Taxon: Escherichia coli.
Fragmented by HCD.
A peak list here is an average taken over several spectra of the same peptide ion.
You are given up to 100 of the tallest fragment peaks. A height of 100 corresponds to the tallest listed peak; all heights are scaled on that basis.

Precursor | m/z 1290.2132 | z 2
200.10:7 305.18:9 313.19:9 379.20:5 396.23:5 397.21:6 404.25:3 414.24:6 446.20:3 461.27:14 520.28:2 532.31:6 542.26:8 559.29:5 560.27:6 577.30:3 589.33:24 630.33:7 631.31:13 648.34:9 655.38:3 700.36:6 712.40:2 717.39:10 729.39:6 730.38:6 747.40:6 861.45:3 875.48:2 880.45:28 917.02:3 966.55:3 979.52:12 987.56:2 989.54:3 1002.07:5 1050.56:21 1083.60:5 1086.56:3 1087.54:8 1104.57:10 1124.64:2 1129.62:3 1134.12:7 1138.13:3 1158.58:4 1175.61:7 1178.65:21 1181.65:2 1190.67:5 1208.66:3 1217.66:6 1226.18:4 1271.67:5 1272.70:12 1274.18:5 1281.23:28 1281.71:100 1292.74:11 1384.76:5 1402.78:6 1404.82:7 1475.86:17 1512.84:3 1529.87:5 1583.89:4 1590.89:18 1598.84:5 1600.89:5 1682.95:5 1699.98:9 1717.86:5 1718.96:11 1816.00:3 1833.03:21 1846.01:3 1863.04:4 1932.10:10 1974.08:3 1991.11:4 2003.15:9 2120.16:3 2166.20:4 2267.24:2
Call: QALTYAVNKDAIIKAVYQGAGVSAK - very strong, 99%
Modifications: none
Calculated monoisotopic mass: 2578.4119 Da
Explained intensity: 83%
From protein: Dipeptide-binding protein (dppA, P23847)
Location: 311-335
Peaks accounted for: 200.10 is b2+; 305.18 is y3+; 313.19 is b3+; 396.23 is b4-H2O+; 397.21 is b4-NH3+; 404.25 is y4+; 414.24 is b4+; 461.27 is y5+; 532.31 is y6+; 559.29 is b5-H2O+; 560.27 is b5-NH3+; 577.30 is b5+; 589.33 is y7+; 630.33 is b6-H2O+; 631.31 is b6-NH3+; 648.34 is b6+; 700.36 is y8-NH3+; 717.39 is y8+; 729.39 is b7-H2O+; 730.38 is b7-NH3+; 747.40 is b7+; 861.45 is b8+; 880.45 is y9+; 917.02 is y18++; 966.55 is y19++; 979.52 is y10+; 989.54 is b9+; 1002.07 is y20++; 1050.56 is y11+; 1083.60 is y21++; 1086.56 is b10-H2O+; 1087.54 is b10-NH3+; 1104.57 is b10+; 1129.62 is b22-NH3++; 1134.12 is y22++; 1138.13 is b22++; 1158.58 is b11-NH3+; 1175.61 is b11+; 1178.65 is y12+; 1181.65 is b23++; 1190.67 is y23++; 1208.66 is b24-NH3++; 1217.66 is y24-NH3++; 1226.18 is y24++; 1271.67 is b12-NH3+; 1281.71 is prec-NH3++; 1384.76 is b13-NH3+; 1404.82 is y14+; 1475.86 is y15+; 1512.84 is b14-NH3+; 1529.87 is b14+; 1583.89 is b15-NH3+; 1590.89 is y16+; 1682.95 is b16-NH3+; 1699.98 is b16+; 1816.00 is y18-NH3+; 1833.03 is y18+; 1846.01 is b17-NH3+; 1863.04 is b17+; 1932.10 is y19+; 1974.08 is b18-NH3+; 1991.11 is b18+; 2003.15 is y20+; 2166.20 is y21+; 2267.24 is y22+